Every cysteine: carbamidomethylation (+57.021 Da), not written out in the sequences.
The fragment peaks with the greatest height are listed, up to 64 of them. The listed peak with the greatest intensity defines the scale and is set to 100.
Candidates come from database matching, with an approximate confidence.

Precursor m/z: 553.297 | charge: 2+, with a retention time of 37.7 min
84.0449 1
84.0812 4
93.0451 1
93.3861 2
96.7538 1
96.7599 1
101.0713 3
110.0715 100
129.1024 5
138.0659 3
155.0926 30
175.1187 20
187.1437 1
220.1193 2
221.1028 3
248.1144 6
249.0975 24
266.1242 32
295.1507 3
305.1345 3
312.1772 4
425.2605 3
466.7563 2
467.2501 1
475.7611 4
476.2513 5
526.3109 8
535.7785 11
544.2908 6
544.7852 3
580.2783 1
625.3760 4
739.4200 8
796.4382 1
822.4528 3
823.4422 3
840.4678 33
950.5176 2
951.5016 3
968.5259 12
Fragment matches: 84.0449: imm Q-NH3 | 101.0713: imm Q | 110.0715: imm H | 175.1187: y1 | 248.1144: b2-H2O | 249.0975: b2-NH3 | 266.1242: b2 | 295.1507: y2-NH3 | 312.1772: y2 | 425.2605: y3 | 475.7611: y8-H2O^2+ | 476.2513: y8-NH3^2+ | 526.3109: y4 | 544.2908: precursor-H2O^2+ | 544.7852: precursor-NH3^2+ | 580.2783: b5 | 625.3760: y5 | 739.4200: y6 | 822.4528: y7-H2O | 823.4422: y7-NH3 | 840.4678: y7 | 950.5176: y8-H2O | 951.5016: y8-NH3 | 968.5259: y8
Top candidate: HQTNVTLHR
How sure: 99%
Mods: none
Elemental formula: C46H76N18O14
Calculated mass: 1104.5788 Da
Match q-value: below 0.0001
Source protein: HP domain-containing protein (TRIADDRAFT_54421, B3RRZ6)
Neutral mass: 1104.579 Da

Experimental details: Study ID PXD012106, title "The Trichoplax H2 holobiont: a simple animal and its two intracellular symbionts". Sampled organism(s): Trichoplax sp. H2. Recorded for this sample: material: whole animals. The proteins had been digested by trypsin. Fragmentation was carried out by HCD, with Q Exactive as the instrument.